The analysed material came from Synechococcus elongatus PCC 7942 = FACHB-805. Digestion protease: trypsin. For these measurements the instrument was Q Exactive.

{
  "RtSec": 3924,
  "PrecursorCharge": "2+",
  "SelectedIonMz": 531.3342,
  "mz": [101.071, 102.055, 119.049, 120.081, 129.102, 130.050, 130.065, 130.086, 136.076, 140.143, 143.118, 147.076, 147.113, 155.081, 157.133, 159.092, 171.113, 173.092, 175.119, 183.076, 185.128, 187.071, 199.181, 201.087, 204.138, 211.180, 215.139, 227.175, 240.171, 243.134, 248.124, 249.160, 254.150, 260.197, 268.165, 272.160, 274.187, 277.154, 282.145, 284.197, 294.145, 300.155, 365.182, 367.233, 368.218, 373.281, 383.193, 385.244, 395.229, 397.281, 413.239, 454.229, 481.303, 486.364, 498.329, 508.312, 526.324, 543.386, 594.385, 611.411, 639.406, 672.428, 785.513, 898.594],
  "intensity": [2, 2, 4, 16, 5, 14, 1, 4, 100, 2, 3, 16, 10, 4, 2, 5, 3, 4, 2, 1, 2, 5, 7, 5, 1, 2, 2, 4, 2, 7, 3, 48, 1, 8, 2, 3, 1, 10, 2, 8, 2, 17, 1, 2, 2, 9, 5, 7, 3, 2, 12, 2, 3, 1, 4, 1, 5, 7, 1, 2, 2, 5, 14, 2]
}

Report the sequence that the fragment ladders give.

The uncharged mass of the precursor at m/z 531.3342 (2+) is 1060.654 Da.

y series, read from the C-terminus, starting from water plus a proton (19.018):
y1 147.113: +128.095 = K
y2 260.197: +113.084 = L/I
y3 373.281: +113.084 = L/I
y4 486.364: +113.083 = L/I
y5 543.386: +57.022 = G
y6 672.428: +129.042 = E
y7 785.513: +113.085 = L/I
y8 898.594: +113.081 = L/I
Intact peptide (MH+) less the final y ion: 163.07 = Y

The peptide that matches is YLLEGILLK, with a calculated mass of 1060.653 Da. Caveat: nothing in these steps tells L from I.

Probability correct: 99%
Labelled peaks:
* 102.055 = Imm-E
* 129.102 = y1-H2O
* 130.086 = y1-NH3
* 136.076 = Imm-Y
* 143.118 = internal GI-CO
* 147.113 = y1
* 171.113 = internal GI
* 187.071 = internal EG
* 199.181 = internal LL-CO
* 215.139 = internal LE-CO
* 227.175 = internal LL
* 243.134 = internal LE
* 249.160 = a2
* 260.197 = y2
* 277.154 = b2
* 282.145 = internal LEG-H2O
* 284.197 = internal GIL
* 300.155 = internal LEG
* 373.281 = y3
* 397.281 = internal GILL
* 413.239 = internal LLEG
* 486.364 = y4
* 543.386 = y5
* 672.428 = y6
* 785.513 = y7
* 898.594 = y8